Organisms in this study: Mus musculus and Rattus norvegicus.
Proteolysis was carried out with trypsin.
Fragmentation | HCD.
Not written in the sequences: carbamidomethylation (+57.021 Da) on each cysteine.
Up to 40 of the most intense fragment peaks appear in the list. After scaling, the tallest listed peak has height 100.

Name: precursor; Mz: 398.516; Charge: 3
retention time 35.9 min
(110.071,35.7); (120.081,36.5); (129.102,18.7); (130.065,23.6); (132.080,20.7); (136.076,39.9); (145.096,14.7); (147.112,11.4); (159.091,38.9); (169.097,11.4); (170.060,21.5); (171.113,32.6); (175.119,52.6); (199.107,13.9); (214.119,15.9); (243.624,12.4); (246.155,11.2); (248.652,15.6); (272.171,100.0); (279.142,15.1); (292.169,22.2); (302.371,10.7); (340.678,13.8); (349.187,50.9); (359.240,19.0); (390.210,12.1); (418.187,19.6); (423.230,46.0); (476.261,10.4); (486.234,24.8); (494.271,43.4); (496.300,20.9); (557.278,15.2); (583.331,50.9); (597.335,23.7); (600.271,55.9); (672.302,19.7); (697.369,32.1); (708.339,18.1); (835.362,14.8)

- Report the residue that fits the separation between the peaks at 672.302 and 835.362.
  Gap 163.060: tyrosine (Y), residue mass 163.063.

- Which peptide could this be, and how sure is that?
  WTAYDAHSSR (99%)

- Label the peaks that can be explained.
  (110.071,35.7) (imm. H); (120.081,36.5) (n/a); (129.102,18.7) (n/a); (130.065,23.6) (n/a); (132.080,20.7) (n/a); (136.076,39.9) (imm. Y); (145.096,14.7) (n/a); (147.112,11.4) (n/a); (159.091,38.9) (imm. W); (169.097,11.4) (n/a); (170.060,21.5) (n/a); (171.113,32.6) (n/a); (175.119,52.6) (y1); (199.107,13.9) (n/a); (214.119,15.9) (n/a); (243.624,12.4) (y4²⁺); (246.155,11.2) (n/a); (248.652,15.6) (n/a); (272.171,100.0) (n/a); (279.142,15.1) (y5²⁺); (292.169,22.2) (n/a); (302.371,10.7) (n/a); (340.678,13.8) (n/a); (349.187,50.9) (n/a); (359.240,19.0) (n/a); (390.210,12.1) (n/a); (418.187,19.6) (y7²⁺); (423.230,46.0) (n/a); (476.261,10.4) (n/a); (486.234,24.8) (n/a); (494.271,43.4) (n/a); (496.300,20.9) (n/a); (557.278,15.2) (y5); (583.331,50.9) (n/a); (597.335,23.7) (n/a); (600.271,55.9) (n/a); (672.302,19.7) (y6); (697.369,32.1) (n/a); (708.339,18.1) (n/a); (835.362,14.8) (y7)

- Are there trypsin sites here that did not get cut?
  There are none.

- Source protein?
  V-type proton ATPase 116 kDa subunit a 1 (Atp6v0a1, Q9Z1G4, Mus musculus), residues 602 to 611; the same sequence is also encoded elsewhere (other genes: 1).

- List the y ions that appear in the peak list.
  y1, y4, y5, y6 and y7.

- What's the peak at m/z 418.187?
  The signal at m/z 418.187 is annotated y7²⁺: the last 7 residues (YDAHSSR), charge 2+.